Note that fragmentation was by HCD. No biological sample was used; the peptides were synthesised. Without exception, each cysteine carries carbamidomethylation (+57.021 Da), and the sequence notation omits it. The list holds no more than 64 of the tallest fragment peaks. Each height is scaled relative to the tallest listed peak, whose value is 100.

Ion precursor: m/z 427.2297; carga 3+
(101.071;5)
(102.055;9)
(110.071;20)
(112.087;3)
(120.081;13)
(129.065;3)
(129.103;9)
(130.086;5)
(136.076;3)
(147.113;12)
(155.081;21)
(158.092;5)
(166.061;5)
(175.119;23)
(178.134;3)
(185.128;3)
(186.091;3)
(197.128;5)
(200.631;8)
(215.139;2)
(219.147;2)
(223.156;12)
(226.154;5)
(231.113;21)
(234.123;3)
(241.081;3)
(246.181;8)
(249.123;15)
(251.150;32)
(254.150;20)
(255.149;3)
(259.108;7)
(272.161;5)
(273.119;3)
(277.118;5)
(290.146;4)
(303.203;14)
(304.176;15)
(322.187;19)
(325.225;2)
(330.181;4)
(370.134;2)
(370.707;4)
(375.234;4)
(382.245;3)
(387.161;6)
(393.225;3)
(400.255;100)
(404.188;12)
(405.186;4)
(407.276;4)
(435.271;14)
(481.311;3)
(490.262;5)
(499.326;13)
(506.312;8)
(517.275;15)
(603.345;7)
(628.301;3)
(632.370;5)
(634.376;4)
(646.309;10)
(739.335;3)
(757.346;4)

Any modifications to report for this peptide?
None.

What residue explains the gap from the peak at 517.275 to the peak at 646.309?
Between the peaks lies a gap of 129.034, matching glutamate (E), for which the residue mass is 129.043.

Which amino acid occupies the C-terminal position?
Arginine, R.

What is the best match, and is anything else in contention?
HLAIAQELNDR [firm]

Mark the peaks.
[(175.119, "y1"), (290.146, "y2"), (404.188, "y3"), (517.275, "y4"), (646.309, "y5"), (251.150, "b2"), (322.187, "b3"), (435.271, "b4"), (506.312, "b5"), (158.092, "y1-NH3"), (273.119, "y2-NH3"), (387.161, "y3-NH3"), (628.301, "y5-H2O"), (757.346, "y6-NH3"), (304.176, "b3-H2O"), (223.156, "a2"), (407.276, "a4"), (101.071, "immonium Q"), (102.055, "immonium E"), (110.071, "immonium H"), (112.087, "immonium R-NH3")]